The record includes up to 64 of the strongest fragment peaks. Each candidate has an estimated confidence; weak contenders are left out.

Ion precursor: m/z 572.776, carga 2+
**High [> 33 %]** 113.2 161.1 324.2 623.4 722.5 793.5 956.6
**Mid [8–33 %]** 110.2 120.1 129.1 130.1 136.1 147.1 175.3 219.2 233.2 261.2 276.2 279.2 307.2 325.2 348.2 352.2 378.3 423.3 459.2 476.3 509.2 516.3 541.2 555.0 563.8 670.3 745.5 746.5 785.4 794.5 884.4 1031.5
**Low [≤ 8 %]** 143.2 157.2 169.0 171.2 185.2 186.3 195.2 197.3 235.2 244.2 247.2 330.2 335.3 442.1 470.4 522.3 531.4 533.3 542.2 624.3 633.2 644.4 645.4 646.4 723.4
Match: (cam)-MYAVFQSGGK 55% / M(cam)YAVFQSGGK 35%
Precursor neutral mass: 1143.537 Da
Fragment ions (best match): 120.1 [imm F] | 129.1 [y1-H2O] | 136.1 [imm Y] | 147.1 [y1] | 161.1 [a1] | 244.2 [y3-NH3] | 261.2 [y3] | 324.2 [a2] | 330.2 [y4-H2O] | 348.2 [y4] | 352.2 [b2] | 423.3 [b3] | 459.2 [y5-NH3] | 476.3 [y5] | 522.3 [b4] | 563.8 [parent-H2O++] | 623.4 [y6] | 624.3 [y6 13C] | 722.5 [y7] | 723.4 [y7 13C] | 793.5 [y8] | 794.5 [y8 13C] | 884.4 [b7] | 956.6 [y9]

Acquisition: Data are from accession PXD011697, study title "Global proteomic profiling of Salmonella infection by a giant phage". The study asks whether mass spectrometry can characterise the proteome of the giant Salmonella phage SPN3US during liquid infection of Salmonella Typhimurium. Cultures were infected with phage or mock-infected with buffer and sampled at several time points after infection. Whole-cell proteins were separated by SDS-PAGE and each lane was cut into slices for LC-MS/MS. Experimental condition: organism: Salmonella enterica serovar Typhimurium; material: cells; medium: M9CA medium with glucose. Proteolysis was carried out with trypsin. Acquisition instrument: Orbitrap Fusion Lumos. MS2 resolution: low (0.5 m/z tolerance).